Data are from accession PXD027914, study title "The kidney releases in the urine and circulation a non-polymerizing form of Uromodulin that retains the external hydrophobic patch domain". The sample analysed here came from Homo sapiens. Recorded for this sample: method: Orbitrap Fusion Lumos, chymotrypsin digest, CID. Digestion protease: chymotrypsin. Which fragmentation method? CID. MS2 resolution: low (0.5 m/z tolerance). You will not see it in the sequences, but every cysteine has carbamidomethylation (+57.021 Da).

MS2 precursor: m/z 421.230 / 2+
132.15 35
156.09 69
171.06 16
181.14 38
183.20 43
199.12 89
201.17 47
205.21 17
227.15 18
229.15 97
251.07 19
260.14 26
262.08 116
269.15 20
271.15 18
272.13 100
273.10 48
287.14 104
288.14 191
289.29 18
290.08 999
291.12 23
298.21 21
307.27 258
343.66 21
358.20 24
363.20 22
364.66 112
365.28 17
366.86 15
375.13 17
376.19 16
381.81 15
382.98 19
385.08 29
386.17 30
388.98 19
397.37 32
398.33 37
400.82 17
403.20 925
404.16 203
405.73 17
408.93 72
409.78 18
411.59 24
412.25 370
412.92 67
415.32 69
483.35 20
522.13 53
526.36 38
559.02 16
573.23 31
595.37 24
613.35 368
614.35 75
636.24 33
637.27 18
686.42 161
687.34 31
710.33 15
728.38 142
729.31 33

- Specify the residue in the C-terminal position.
  Leucine or isoleucine, symbol L/I.

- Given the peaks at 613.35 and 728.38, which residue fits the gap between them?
  The distance between the peaks is 115.03, which fits the residue mass of aspartate (D), 115.03.

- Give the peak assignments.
  132.15 -> y(1), 613.35 -> y(5), 728.38 -> y(6), 364.66 -> y(6)^2+, 201.17 -> a(2), 229.15 -> b(2) or y(2), 307.27 -> y(5)^2+ or b(5)^2+, 412.25 -> parent-H2O^2+, 614.35 -> y(5) M+1, 729.31 -> y(6) M+1

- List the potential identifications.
  LDNNRPL
Assignment confidence: 0.85
Other contenders: LDRNNPL (0.10)
More than one peptide fits the precursor and some of the fragments.

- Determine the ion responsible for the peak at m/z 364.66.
  At m/z 364.66 the ion is y(6)^2+, which denotes the last 6 residues (DNNRPL), charge 2+.

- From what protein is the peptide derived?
  Cadherin EGF LAG seven-pass G-type receptor 1 (CELSR1, Q9NYQ6), residues 1166 to 1172; number of other genes with the same peptide: 2.

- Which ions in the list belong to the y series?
  y1, y5 and y6.